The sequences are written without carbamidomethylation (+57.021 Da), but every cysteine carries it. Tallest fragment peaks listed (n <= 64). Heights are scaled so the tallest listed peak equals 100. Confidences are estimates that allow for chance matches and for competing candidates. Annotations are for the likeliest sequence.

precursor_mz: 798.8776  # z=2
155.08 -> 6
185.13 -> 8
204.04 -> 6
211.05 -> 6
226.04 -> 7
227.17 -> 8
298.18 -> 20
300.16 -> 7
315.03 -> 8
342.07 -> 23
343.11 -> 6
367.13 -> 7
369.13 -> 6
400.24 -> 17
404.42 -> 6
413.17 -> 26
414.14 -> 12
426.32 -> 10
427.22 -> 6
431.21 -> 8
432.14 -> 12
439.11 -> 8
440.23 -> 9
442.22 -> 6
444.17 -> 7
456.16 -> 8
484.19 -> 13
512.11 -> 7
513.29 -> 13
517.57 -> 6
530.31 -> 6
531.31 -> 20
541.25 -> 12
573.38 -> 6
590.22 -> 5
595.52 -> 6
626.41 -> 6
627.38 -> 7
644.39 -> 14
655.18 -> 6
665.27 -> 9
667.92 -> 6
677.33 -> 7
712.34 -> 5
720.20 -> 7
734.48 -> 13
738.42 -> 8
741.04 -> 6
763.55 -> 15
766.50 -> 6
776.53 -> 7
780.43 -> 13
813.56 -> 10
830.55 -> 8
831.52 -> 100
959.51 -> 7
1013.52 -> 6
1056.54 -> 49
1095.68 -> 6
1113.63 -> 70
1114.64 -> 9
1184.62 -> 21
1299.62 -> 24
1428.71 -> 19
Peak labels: 831.52 y(7); 1113.63 y(10); 1056.54 y(9); 413.17 b(4); 1299.62 y(12) or b(13); 1184.62 y(11); 298.18 b(3) or y(2); 1428.71 y(13); 763.55 y(14)²⁺; 484.19 b(5); 734.48 y(6); 513.29 a(6); 541.25 b(6); 1114.64 y(10) iso1; 185.13 y(1); 456.16 a(5); 738.42 a(8); 959.51 y(8); 677.33 y(5); 1095.68 y(10)-H2O; 766.50 b(8); 573.38 y(4)-NH3; 590.22 y(4)
Peptide candidates:
* APEDAGPQPGSYEIR[+10.0083] (firm)
Modifications: a heavy SILAC label on R15 | Molecular formula: C62[13C]6H103N15[15N]4O25 | Theoretical neutral mass: 1595.7455 Da | Error: -3.0 ppm | Matched intensity: 58% | Backbone bonds with an ion: 11 of 14 | Protein: Heme-binding protein 2 (HEBP2, Q9Y5Z4) | Residues: 27-41 | Observed mass: 1595.741 Da | Order not fixed by the main ion series: E3-D4, Y12-I14

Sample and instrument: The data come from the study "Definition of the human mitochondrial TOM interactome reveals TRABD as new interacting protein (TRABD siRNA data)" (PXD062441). Taxonomy: Homo sapiens. Conditions of this sample: strain: HEK293 Flp-In T-REx; material: whole cell lysate; medium: SILAC DMEM high glucose with 10% dialyzed FBS; time: 72 h after siRNA transfection; silac mix: TRABD siRNA versus non-targeting siRNA. Digestion of the proteins employed trypsin. Tandem mass spectra were obtained on Orbitrap Ascend by means of HCD fragmentation. Fragment m/z values are accurate only to about 0.5.